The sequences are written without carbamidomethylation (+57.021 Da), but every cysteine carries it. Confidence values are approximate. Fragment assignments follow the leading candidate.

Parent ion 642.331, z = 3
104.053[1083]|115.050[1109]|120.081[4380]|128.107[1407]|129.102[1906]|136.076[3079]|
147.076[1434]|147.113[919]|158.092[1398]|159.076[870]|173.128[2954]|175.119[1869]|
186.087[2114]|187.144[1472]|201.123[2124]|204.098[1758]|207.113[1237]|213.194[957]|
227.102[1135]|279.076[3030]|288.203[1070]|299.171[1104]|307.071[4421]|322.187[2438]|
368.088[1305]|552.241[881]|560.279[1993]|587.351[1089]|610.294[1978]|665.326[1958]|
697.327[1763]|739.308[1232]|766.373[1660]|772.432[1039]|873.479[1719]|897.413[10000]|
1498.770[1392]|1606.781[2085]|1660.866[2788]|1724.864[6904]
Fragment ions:
175.12: y1 +R
288.20: y2 +L
587.35: y5 +GIE
772.43: y7 +NA
873.48: y8 +T
1498.77: y13
1724.86: y15 +PE
201.12: b2 +VT
158.09: y1-NH3
1660.87: y15-CH4SO
173.13: a2
739.31: int PEVM[Oxidation]EH
104.05: immonium M
Assignment: VTPEVM[Oxidation]EHLTNAGIELR - 90%
PTMs: oxidation on M6
Formula: C82H137N23O28S
Matched intensity: 31%
Backbone bonds with an ion: 7 of 16
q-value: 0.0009
Neutral mass: 1923.971 Da

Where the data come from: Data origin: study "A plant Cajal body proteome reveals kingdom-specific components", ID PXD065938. In terms of species, the sample is from Nicotiana benthamiana. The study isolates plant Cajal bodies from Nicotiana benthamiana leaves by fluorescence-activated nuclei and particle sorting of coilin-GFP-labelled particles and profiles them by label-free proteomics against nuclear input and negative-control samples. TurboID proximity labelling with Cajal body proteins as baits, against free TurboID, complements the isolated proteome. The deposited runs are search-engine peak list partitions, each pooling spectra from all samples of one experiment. Conditions of this sample: material: leaf; extract: streptavidin-enriched biotinylated proteins; treatment: biotin labelling; method: Q Exactive HF, top7; pooled peak list. Peptides were produced with trypsin as the protease. Where isotope peaks gave a fragment's charge, it was converted to its singly charged m/z.